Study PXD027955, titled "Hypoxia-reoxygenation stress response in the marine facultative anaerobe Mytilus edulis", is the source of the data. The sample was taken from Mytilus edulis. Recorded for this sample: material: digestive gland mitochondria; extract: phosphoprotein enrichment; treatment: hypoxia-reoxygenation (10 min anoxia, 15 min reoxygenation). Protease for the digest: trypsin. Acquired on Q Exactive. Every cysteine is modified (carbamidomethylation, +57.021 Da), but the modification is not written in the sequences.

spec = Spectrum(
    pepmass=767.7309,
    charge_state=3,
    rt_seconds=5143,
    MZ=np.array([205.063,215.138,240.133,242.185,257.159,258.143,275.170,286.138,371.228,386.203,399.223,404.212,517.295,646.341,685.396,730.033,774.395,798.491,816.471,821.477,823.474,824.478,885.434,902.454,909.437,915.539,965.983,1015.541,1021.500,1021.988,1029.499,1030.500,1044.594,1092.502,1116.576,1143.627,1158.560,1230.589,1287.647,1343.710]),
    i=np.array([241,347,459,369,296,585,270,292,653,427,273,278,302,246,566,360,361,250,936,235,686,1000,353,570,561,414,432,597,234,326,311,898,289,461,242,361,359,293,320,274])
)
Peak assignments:
275.170 → y_2 +QK
404.212 → y_3 +E
517.295 → y_4 +I
646.341 → y_5 +E
774.395 → y_6 +Q
902.454 → y_7 +Q
1015.541 → y_8 +I
1143.627 → y_9 +K
1343.710 → y_11 +AE
909.437 → y_15^2
965.983 → y_16^2 +I
1030.500 → y_17^2 +E
730.033 → y_18^3 +K
242.185 → b_2 +IK
371.228 → b_3 +E
1029.499 → b_9
257.159 → y_2-18
258.143 → y_2-17
386.203 → y_3-18
885.434 → y_7-17
1021.500 → y_17-18^2
1021.988 → y_17-17^2
215.138 → internal IT
Suggested sequence: IKEITDEEAEKIQQEIEQK - 0.99
Calculated mass: 2300.1747 Da | Mass error: -1.7 ppm | Intensity explained: 56% | Cleavages seen: 14 of 18 | Source protein: Nuclear migration protein nudC (MEDL_232, A0A8S3PMK0) | Residues: 105-123 | Protein's organism: Mytilus edulis | Neutral mass: 2300.171 Da